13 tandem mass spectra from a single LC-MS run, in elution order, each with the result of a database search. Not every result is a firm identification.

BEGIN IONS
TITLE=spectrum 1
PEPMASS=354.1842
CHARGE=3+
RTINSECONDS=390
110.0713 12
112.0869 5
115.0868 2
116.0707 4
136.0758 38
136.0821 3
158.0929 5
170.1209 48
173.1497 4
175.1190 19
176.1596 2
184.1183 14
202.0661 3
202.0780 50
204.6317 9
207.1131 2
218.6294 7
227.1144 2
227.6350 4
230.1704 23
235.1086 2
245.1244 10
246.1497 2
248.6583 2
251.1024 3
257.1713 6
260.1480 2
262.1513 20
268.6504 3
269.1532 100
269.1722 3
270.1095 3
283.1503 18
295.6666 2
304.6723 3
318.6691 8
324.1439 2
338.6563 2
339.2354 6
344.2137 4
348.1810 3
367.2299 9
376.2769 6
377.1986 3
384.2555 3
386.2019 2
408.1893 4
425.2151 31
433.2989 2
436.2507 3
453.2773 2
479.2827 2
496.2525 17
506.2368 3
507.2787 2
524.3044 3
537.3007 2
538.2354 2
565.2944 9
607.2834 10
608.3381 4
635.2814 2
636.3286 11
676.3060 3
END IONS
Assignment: [TMT6plex]-HSE[Dehydrated]AYSR
How sure: possible
Competing matches: [TMT6plex]-HS[Dehydrated]EAYSR [possible]
Interpreted peaks (best match): 110.0713 = Imm-H | 112.0869 = Imm-R-NH3 | 136.0758 = Imm-Y | 158.0929 = y1-NH3+ | 175.1190 = y1+ | 184.1183 = b1++ | 207.1131 = int AY-CO | 218.6294 = b2-H2O++ | 227.6350 = b2++ | 230.1704 = intact tag | 235.1086 = int AY | 245.1244 = y2-NH3+ | 251.1024 = int YS | 262.1513 = y2+ | 270.1095 = int SE[Dehydrated]A | 283.1503 = b3++ | 318.6691 = b4++ | 338.6563 = y6-H2O++ | 339.2354 = a1+ | 348.1810 = parent-H2O+++ | 367.2299 = b1+ | 408.1893 = y3-NH3+ | 425.2151 = y3+ | 436.2507 = b2-H2O+ | 496.2525 = y4+ | 537.3007 = a3+ | 565.2944 = b3+ | 607.2834 = y5+ | 608.3381 = a4+ | 636.3286 = b4+ | 676.3060 = y6-H2O+

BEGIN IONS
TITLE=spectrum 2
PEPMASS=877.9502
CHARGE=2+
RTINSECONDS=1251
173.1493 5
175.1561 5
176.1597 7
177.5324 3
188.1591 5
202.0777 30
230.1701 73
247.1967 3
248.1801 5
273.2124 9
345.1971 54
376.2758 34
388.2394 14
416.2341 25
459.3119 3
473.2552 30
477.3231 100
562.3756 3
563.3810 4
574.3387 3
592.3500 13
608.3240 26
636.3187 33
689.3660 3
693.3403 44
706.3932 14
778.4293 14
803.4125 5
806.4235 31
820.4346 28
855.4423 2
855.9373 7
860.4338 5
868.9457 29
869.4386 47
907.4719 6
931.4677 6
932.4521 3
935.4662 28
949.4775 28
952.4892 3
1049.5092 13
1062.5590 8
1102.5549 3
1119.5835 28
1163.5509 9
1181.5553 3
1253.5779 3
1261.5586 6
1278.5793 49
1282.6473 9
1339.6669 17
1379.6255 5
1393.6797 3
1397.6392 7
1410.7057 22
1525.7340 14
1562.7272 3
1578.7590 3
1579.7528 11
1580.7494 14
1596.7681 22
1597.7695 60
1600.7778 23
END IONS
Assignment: [TMT6plex]-DAGYGIENNDTK[TMT6plex]
How sure: confident
Interpreted peaks: 230.1701 = intact tag | 345.1971 = b1+ | 376.2758 = y1+ | 388.2394 = a2+ | 416.2341 = b2+ | 459.3119 = y2-H2O+ | 473.2552 = b3+ | 477.3231 = y2+ | 574.3387 = y3-H2O+ | 592.3500 = y3+ | 608.3240 = a4+ | 636.3187 = b4+ | 689.3660 = y4-NH3+ | 693.3403 = b5+ | 706.3932 = y4+ | 778.4293 = a6+ | 803.4125 = y5-NH3+ | 806.4235 = b6+ | 820.4346 = y5+ | 868.9457 = parent-H2O++ | 869.4386 = parent-NH3++ | 907.4719 = a7+ | 931.4677 = y6-H2O+ | 932.4521 = y6-NH3+ | 935.4662 = b7+ | 949.4775 = y6+ | 1049.5092 = b8+ | 1062.5590 = y7+ | 1102.5549 = y8-NH3+ | 1119.5835 = y8+ | 1163.5509 = b9+ | 1261.5586 = b10-NH3+ | 1278.5793 = b10+ | 1282.6473 = y9+ | 1339.6669 = y10+ | 1379.6255 = b11+ | 1393.6797 = y11-NH3+ | 1410.7057 = y11+

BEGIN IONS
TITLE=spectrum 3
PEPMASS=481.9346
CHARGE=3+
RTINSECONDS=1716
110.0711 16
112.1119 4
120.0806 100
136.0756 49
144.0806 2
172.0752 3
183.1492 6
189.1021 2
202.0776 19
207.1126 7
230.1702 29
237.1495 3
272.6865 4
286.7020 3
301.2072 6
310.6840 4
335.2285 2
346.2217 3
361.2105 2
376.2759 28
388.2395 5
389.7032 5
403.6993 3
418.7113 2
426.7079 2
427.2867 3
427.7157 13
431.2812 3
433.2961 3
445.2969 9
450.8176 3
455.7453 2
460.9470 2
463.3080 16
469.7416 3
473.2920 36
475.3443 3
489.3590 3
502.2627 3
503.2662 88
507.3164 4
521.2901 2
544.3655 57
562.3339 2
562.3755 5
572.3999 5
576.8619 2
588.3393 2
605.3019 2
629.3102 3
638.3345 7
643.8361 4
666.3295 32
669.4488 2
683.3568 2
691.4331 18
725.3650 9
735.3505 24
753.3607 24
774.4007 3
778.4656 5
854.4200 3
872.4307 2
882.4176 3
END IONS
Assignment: unassigned

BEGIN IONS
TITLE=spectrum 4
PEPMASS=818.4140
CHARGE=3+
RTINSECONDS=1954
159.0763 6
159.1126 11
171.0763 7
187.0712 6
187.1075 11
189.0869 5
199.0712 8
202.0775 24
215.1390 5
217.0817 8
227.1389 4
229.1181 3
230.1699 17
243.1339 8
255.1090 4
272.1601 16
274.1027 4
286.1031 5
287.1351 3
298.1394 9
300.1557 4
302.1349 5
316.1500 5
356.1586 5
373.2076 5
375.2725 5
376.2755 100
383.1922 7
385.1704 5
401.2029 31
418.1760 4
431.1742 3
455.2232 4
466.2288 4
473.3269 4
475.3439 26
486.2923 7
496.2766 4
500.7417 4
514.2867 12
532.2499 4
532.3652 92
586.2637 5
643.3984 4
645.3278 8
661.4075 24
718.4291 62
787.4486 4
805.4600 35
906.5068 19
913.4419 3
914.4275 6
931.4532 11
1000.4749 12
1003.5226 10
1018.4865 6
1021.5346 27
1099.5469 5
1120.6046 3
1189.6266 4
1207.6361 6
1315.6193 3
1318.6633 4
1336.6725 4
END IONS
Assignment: TGIEIMTNASVESVDTSGEGVK[TMT6plex]
How sure: confident
Interpreted peaks: 159.0763 = b2+ | 159.1126 = int SV-CO | 171.0763 = int TS-H2O | 187.0712 = int GE | 187.1075 = int SV | 189.0869 = int TS | 199.0712 = int ES-H2O | 215.1390 = int IE-CO | 217.0817 = int ES | 229.1181 = int VE | 230.1699 = intact tag | 243.1339 = int IE | 272.1601 = b3+ | 274.1027 = int SGE | 287.1351 = int TNA | 298.1394 = int SVE-H2O | 300.1557 = int GIE | 302.1349 = int SVD | 316.1500 = int SVE | 373.2076 = a4+ | 376.2755 = y1+ | 383.1922 = b4-H2O+ | 401.2029 = b4+ | 418.1760 = int MTNA | 431.1742 = int ESVD | 475.3439 = y2+ | 486.2923 = a5+ | 496.2766 = b5-H2O+ | 514.2867 = b5+ | 532.3652 = y3+ | 643.3984 = y4-H2O+ | 645.3278 = b6+ | 661.4075 = y4+ | 718.4291 = y5+ | 787.4486 = y6-H2O+ | 805.4600 = y6+ | 906.5068 = y7+ | 913.4419 = b9-H2O+ | 914.4275 = b9-NH3+ | 931.4532 = b9+ | 1000.4749 = b10-H2O+ | 1003.5226 = y8-H2O+ | 1018.4865 = b10+ | 1021.5346 = y8+ | 1099.5469 = b11-H2O+ | 1120.6046 = y9+ | 1189.6266 = y10-H2O+ | 1207.6361 = y10+ | 1315.6193 = b13-H2O+ | 1318.6633 = y11-H2O+ | 1336.6725 = y11+

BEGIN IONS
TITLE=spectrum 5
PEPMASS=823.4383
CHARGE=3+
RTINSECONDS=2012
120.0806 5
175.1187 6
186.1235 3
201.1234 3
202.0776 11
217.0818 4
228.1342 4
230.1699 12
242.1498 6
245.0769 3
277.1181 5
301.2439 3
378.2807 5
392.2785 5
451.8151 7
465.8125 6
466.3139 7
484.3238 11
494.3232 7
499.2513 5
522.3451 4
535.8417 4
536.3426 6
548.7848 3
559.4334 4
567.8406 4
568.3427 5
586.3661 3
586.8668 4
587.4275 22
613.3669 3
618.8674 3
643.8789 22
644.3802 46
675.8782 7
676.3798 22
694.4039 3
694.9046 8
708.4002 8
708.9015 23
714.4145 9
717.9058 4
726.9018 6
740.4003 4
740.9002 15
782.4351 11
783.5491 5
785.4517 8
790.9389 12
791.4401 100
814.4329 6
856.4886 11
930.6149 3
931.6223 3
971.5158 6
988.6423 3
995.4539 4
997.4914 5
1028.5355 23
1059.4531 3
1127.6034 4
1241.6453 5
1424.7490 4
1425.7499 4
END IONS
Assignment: LQESQGATVTVINVGDAATEPVIR
How sure: probable
Interpreted peaks: 175.1187 = y1+ | 242.1498 = b2+ | 466.3139 = y4-H2O+ | 484.3238 = y4+ | 613.3669 = y5+ | 714.4145 = y6+ | 785.4517 = y7+ | 856.4886 = y8+ | 971.5158 = y9+ | 997.4914 = b10-H2O+ | 1028.5355 = y10+ | 1127.6034 = y11+ | 1241.6453 = y12+

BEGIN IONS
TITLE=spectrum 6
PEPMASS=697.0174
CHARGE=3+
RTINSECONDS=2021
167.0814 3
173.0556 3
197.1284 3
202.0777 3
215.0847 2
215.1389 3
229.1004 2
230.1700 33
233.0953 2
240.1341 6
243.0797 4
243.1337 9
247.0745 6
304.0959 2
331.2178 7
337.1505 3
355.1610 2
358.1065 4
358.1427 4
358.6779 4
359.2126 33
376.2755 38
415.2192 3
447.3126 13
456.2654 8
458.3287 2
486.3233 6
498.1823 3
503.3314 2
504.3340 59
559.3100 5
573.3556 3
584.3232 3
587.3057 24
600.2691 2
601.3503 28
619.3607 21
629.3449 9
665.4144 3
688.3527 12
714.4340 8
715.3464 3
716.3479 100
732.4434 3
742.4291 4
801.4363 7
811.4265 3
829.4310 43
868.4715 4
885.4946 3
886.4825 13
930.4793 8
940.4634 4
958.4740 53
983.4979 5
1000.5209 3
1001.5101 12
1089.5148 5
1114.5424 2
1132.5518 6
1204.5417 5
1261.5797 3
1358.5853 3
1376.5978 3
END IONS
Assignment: no peptide assigned

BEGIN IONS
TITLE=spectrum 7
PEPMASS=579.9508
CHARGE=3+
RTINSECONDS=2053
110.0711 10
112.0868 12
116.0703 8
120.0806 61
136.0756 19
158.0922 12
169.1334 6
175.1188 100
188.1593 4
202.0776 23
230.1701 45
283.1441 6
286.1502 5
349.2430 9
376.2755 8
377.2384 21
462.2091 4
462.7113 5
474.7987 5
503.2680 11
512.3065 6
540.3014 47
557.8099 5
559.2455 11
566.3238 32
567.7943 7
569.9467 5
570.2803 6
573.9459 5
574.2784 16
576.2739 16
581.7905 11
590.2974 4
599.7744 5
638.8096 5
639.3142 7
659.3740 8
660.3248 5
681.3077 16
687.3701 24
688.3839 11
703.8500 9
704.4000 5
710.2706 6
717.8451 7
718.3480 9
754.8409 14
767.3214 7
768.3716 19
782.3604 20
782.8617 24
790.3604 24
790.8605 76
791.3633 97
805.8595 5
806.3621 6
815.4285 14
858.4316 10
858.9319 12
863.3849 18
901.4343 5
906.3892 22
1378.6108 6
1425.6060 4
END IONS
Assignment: [TMT6plex]-FYFQPVENASER, carrying a sodium ion in place of a proton (+21.982 Da) at an undetermined site
How sure: probable
Interpreted peaks: 112.0868 = Imm-R-NH3 | 120.0806 = Imm-F | 136.0756 = Imm-Y | 158.0922 = y1-NH3+ | 175.1188 = y1+ | 230.1701 = intact tag | 286.1502 = y2-H2O+ | 349.2430 = a1+ | 377.2384 = b1+ | 462.2091 = y8++ | 462.7113 = y8++ isotope | 512.3065 = a2+ | 540.3014 = b2+ | 559.2455 = y5-NH3+ | 573.9459 = parent-H2O+++ | 574.2784 = parent-NH3+++ | 576.2739 = y5+ | 599.7744 = y10++ | 659.3740 = a3+ | 681.3077 = y11++ | 687.3701 = b3+ | 710.2706 = y6-NH3+ | 815.4285 = b4+ | 906.3892 = y8-NH3+

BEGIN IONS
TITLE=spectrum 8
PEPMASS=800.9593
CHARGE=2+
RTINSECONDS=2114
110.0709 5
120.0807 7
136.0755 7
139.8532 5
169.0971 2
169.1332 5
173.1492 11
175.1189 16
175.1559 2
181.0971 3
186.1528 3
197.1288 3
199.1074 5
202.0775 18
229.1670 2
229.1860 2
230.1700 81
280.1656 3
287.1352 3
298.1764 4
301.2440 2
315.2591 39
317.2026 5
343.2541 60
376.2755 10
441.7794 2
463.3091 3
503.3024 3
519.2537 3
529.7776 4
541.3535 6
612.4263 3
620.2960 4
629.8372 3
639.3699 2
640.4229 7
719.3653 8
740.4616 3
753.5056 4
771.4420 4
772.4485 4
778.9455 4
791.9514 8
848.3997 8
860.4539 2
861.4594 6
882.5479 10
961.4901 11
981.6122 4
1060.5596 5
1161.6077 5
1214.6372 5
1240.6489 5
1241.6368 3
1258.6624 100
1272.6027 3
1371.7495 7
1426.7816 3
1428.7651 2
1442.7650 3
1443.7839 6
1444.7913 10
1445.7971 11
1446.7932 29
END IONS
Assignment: [TMT6plex]-LPTVIEVTSQER
How sure: confident
Interpreted peaks: 175.1189 = y1+ | 181.0971 = int PT-H2O | 199.1074 = int PT | 230.1700 = intact tag | 280.1656 = int PTV-H2O | 287.1352 = y2-NH3+ | 298.1764 = int PTV | 315.2591 = a1+ | 343.2541 = b1+ | 519.2537 = y4+ | 541.3535 = b3+ | 612.4263 = a4+ | 620.2960 = y5+ | 629.8372 = y11++ | 639.3699 = int PTVIEV | 640.4229 = b4+ | 719.3653 = y6+ | 753.5056 = b5+ | 791.9514 = parent-H2O++ | 848.3997 = y7+ | 882.5479 = b6+ | 961.4901 = y8+ | 981.6122 = b7+ | 1060.5596 = y9+ | 1161.6077 = y10+ | 1240.6489 = y11-H2O+ | 1241.6368 = y11-NH3+ | 1258.6624 = y11+ | 1426.7816 = b11+

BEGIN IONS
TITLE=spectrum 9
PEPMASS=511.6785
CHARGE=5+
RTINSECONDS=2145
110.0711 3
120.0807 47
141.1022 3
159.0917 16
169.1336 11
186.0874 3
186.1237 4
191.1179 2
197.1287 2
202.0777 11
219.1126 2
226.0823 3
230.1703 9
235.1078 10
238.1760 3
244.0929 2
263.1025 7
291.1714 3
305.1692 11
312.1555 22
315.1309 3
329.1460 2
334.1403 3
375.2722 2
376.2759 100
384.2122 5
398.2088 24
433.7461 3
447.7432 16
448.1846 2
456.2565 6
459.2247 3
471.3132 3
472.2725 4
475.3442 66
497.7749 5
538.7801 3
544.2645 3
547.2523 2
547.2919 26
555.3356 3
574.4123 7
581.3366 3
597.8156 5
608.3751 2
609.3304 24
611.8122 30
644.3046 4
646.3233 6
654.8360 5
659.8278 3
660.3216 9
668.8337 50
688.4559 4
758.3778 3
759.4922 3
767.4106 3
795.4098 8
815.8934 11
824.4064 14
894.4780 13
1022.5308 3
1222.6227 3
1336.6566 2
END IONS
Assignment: [TMT6plex]-NAGHWVQAENPVDFANVVK[TMT6plex] selected as M+1
How sure: confident
Interpreted peaks: 110.0711 = Imm-H | 120.0807 = Imm-F | 159.0917 = Imm-W | 169.1336 = int PV-CO | 186.0874 = int AN | 191.1179 = int FA-CO | 197.1287 = int PV | 219.1126 = int FA | 226.0823 = int EN-H2O | 230.1703 = intact tag | 235.1078 = int DF-CO | 238.1760 = y2++ | 244.0929 = int EN | 263.1025 = int DF | 305.1692 = b4++ | 312.1555 = int PVD | 315.1309 = int AEN | 329.1460 = int QAE | 334.1403 = int DFA | 376.2759 = y1+ | 398.2088 = b5++ | 447.7432 = b6++ | 448.1846 = int DFAN | 459.2247 = int PVDF | 472.2725 = b3+ | 475.3442 = y2+ | 538.7801 = b8-NH3++ | 547.2919 = b8++ | 574.4123 = y3+ | 581.3366 = a4+ | 609.3304 = b4+ | 611.8122 = b9++ | 644.3046 = int PVDFAN | 659.8278 = b10-H2O++ | 660.3216 = b10-NH3++ | 668.8337 = b10++ | 688.4559 = y4+ | 758.3778 = b12-NH3++ | 759.4922 = y5+ | 767.4106 = a5+ | 795.4098 = b5+ | 815.8934 = b13-NH3++ | 824.4064 = b13++ | 894.4780 = b6+ | 1022.5308 = b7+ | 1222.6227 = b9+ | 1336.6566 = b10+

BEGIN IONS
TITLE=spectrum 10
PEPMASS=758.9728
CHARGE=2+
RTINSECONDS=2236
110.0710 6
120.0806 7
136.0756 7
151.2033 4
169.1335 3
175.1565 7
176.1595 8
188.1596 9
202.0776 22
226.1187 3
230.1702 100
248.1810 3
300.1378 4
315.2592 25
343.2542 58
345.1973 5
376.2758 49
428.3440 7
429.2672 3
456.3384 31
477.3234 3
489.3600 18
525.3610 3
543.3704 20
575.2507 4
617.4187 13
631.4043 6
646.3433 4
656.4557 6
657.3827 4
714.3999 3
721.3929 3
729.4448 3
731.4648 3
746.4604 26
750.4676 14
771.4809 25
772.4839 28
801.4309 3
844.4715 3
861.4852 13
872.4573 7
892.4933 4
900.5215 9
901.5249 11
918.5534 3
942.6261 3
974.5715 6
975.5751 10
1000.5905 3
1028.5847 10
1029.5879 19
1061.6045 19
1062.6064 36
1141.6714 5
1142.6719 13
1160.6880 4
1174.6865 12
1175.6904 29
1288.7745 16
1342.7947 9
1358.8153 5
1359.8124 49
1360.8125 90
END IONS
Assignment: [TMT6plex]-LISLDEQLK[TMT6plex]
How sure: confident
Interpreted peaks: 230.1702 = intact tag | 315.2592 = a1+ | 343.2542 = b1+ | 376.2758 = y1+ | 428.3440 = a2+ | 456.3384 = b2+ | 489.3600 = y2+ | 525.3610 = b3-H2O+ | 543.3704 = b3+ | 617.4187 = y3+ | 656.4557 = b4+ | 746.4604 = y4+ | 771.4809 = b5+ | 861.4852 = y5+ | 900.5215 = b6+ | 974.5715 = y6+ | 1000.5905 = a7+ | 1028.5847 = b7+ | 1061.6045 = y7+ | 1141.6714 = b8+ | 1174.6865 = y8+

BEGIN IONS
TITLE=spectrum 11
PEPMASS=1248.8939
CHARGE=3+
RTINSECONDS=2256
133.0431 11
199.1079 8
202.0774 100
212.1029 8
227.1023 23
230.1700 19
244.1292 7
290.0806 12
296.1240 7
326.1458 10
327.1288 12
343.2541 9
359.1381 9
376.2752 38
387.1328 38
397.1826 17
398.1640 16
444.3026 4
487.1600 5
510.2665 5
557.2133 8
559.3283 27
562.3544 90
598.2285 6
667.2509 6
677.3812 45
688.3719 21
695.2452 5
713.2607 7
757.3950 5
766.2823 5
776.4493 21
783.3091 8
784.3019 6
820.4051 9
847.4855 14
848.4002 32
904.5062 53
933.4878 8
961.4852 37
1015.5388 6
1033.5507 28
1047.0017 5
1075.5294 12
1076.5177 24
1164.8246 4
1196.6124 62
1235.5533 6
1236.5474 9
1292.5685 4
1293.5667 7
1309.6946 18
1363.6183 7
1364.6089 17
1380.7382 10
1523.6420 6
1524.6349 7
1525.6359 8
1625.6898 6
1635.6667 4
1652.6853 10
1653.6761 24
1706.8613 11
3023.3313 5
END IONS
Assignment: [TMT6plex]-ITDEC[Carbamidomethyl]INC[Carbamidomethyl]GAC[Carbamidomethyl]EPEC[Carbamidomethyl]PN[Deamidated]NAIYEGAVDWK[TMT6plex]
How sure: possible
Competing matches: [TMT6plex]-ITDEC[Carbamidomethyl]INC[Carbamidomethyl]GAC[Carbamidomethyl]EPEC[Carbamidomethyl]PNN[Deamidated]AIYEGAVDWK[TMT6plex] [possible]; [TMT6plex]-ITDEC[Carbamidomethyl]IN[Deamidated]C[Carbamidomethyl]GAC[Carbamidomethyl]EPEC[Carbamidomethyl]PNNAIYEGAVDWK[TMT6plex] [unlikely]
Interpreted peaks (best match): 133.0431 = Imm-C(cam) | 199.1079 = int EP-CO | 227.1023 = int EP | 230.1700 = intact tag | 290.0806 = int EC[Carbamidomethyl] | 327.1288 = int PN[Deamidated]N | 343.2541 = b1+ | 376.2752 = y1+ | 387.1328 = int C[Carbamidomethyl]EP | 398.1640 = int PN[Deamidated]NA | 444.3026 = b2+ | 487.1600 = int C[Carbamidomethyl]PN[Deamidated]N | 559.3283 = b3+ | 562.3544 = y2+ | 677.3812 = y3+ | 688.3719 = b4+ | 776.4493 = y4+ | 820.4051 = a5+ | 847.4855 = y5+ | 848.4002 = b5+ | 904.5062 = y6+ | 933.4878 = a6+ | 961.4852 = b6+ | 1015.5388 = y7-H2O+ | 1033.5507 = y7+ | 1047.0017 = y16++ | 1075.5294 = b7+ | 1196.6124 = y8+ | 1235.5533 = b8+ | 1292.5685 = b9+ | 1309.6946 = y9+ | 1363.6183 = b10+ | 1380.7382 = y10+ | 1523.6420 = b11+ | 1524.6349 = b11+ isotope | 1525.6359 = b11+ 2nd isotope | 1635.6667 = b12-NH3+ | 1652.6853 = b12+ | 1706.8613 = y13+

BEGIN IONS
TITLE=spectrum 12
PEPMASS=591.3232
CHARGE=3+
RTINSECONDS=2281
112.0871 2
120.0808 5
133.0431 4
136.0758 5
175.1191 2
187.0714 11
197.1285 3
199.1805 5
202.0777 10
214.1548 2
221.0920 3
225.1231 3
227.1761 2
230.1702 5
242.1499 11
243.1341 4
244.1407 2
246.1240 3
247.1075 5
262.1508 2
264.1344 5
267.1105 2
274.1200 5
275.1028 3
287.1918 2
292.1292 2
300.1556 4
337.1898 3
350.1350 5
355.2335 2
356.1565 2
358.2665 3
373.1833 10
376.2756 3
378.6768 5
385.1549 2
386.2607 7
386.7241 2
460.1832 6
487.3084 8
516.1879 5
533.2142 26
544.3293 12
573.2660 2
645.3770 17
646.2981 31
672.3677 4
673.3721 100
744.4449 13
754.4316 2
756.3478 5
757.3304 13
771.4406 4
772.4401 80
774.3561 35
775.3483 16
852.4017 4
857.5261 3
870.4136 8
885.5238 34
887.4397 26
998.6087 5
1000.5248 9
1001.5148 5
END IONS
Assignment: [TMT6plex]-GVTGEVLLQLC[Carbamidomethyl]E[Dehydrated]SR
How sure: possible
Competing matches: [TMT6plex]-GVTGEVLLQLC[Carbamidomethyl]ES[Dehydrated]R [possible]
Interpreted peaks (best match): 112.0871 = Imm-R-NH3 | 133.0431 = Imm-C(cam) | 175.1191 = y1+ | 187.0714 = int GE | 199.1805 = int LL-CO | 214.1548 = int LQ-CO | 227.1761 = int LL | 230.1702 = intact tag | 242.1499 = int LQ | 244.1407 = y2-H2O+ | 262.1508 = y2+ | 267.1105 = y4++ | 274.1200 = int LC[Carbamidomethyl] | 287.1918 = b1+ | 355.2335 = int LLQ | 356.1565 = y3-NH3+ | 358.2665 = a2+ | 373.1833 = y3+ | 378.6768 = y6-H2O++ | 385.1549 = int LC[Carbamidomethyl]E[Dehydrated] | 386.2607 = b2+ | 487.3084 = b3+ | 516.1879 = y4-NH3+ | 533.2142 = y4+ | 544.3293 = b4+ | 645.3770 = a5+ | 646.2981 = y5+ | 673.3721 = b5+ | 744.4449 = a6+ | 754.4316 = b6-H2O+ | 756.3478 = y6-H2O+ | 757.3304 = y6-NH3+ | 772.4401 = b6+ | 774.3561 = y6+ | 857.5261 = a7+ | 870.4136 = y7-NH3+ | 885.5238 = b7+ | 887.4397 = y7+ | 998.6087 = b8+ | 1000.5248 = y8+

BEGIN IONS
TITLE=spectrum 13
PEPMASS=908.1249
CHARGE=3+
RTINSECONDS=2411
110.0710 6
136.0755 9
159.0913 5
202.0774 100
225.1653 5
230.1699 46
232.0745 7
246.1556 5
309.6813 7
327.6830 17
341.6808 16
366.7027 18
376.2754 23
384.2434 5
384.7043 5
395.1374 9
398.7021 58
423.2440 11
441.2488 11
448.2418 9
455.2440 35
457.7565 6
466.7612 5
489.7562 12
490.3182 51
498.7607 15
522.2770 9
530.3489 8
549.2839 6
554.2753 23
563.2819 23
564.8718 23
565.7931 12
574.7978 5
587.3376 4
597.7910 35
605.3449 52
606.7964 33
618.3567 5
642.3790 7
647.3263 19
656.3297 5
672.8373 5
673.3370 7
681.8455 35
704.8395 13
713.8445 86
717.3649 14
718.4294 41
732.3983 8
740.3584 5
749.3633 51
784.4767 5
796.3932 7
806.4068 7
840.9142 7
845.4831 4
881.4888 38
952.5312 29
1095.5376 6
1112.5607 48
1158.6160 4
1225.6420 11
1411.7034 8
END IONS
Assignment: [TMT6plex]-M[Oxidation]APHNLSESVDAIC[Carbamidomethyl]AYIDNK[TMT6plex]
How sure: confident
Interpreted peaks: 110.0710 = Imm-H | 136.0755 = Imm-Y | 230.1699 = intact tag | 232.0745 = int C[Carbamidomethyl]A | 341.6808 = b4++ | 376.2754 = y1+ | 384.2434 = b2-CH4SO+ | 395.1374 = int C[Carbamidomethyl]AY | 398.7021 = b5++ | 441.2488 = y5++ | 448.2418 = b2+ | 455.2440 = b6++ | 489.7562 = b7-H2O++ | 490.3182 = y2+ | 498.7607 = b7++ | 554.2753 = b8-H2O++ | 563.2819 = b8++ | 587.3376 = y3-H2O+ | 597.7910 = b9-H2O++ | 605.3449 = y3+ | 606.7964 = b9++ | 618.3567 = b4-CH4SO+ | 647.3263 = b10-H2O++ | 656.3297 = b10++ | 704.8395 = b11-H2O++ | 713.8445 = b11++ | 718.4294 = y4+ | 732.3983 = b5-CH4SO+ | 740.3584 = b12-H2O++ | 749.3633 = b12++ | 796.3932 = b5+ | 845.4831 = b6-CH4SO+ | 881.4888 = y5+ | 952.5312 = y6+ | 1095.5376 = y7-NH3+ | 1112.5607 = y7+ | 1225.6420 = y8+ | 1411.7034 = y10+

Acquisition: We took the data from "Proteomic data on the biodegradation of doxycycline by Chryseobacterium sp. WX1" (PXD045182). Species: Chryseobacterium sp. P567. The sample: strain: WX1; material: cells; time: 24 h; medium: doxycycline degradation medium. enzyme=trypsin. Fragmentation was carried out by HCD, with Orbitrap Exploris 480 as the instrument.